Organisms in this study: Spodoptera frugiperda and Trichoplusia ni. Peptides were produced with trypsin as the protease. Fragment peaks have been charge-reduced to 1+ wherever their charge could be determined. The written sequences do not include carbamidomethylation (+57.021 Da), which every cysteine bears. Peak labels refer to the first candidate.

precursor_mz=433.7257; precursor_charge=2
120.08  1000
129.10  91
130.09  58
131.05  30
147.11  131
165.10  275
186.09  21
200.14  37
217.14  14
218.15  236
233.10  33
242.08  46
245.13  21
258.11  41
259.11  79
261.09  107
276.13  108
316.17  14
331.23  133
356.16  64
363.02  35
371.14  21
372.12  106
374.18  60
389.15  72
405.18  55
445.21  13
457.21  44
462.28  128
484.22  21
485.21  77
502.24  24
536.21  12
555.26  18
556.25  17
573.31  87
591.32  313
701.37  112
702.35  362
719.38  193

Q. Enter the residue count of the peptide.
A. Number of residues: 7.

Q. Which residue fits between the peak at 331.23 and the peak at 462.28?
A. Gap of 131.05 observed, consistent with residue mass 131.04 for methionine (M).

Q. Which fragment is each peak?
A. y1 at 147.11; y2 at 218.15; y3 at 331.23; y4 at 462.28; y5 at 591.32; y6 at 719.38; b2 at 276.13; b3 at 405.18; b4 at 536.21; y1-H2O at 129.10; y1-NH3 at 130.09; y2-H2O at 200.14; y5-H2O at 573.31; y6-H2O at 701.37; y6-NH3 at 702.35; b2-NH3 at 259.11; ML-CO internal at 217.14; EM-CO internal at 233.10; ML internal at 245.13; QE internal at 258.11; EM internal at 261.09; MLA internal at 316.17; EML-H2O internal at 356.16; QEM-H2O internal at 371.14; EML internal at 374.18; QEM internal at 389.15; EMLA internal at 445.21; QEML internal at 502.24; Imm-F at 120.08

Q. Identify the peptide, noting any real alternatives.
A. FQEMLAK 99%

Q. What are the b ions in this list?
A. b2, b3 and b4.

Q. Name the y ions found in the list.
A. y1, y2, y3, y4, y5 and y6.

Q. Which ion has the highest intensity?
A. It is Imm-F at m/z 120.08: the immonium ion of phenylalanine.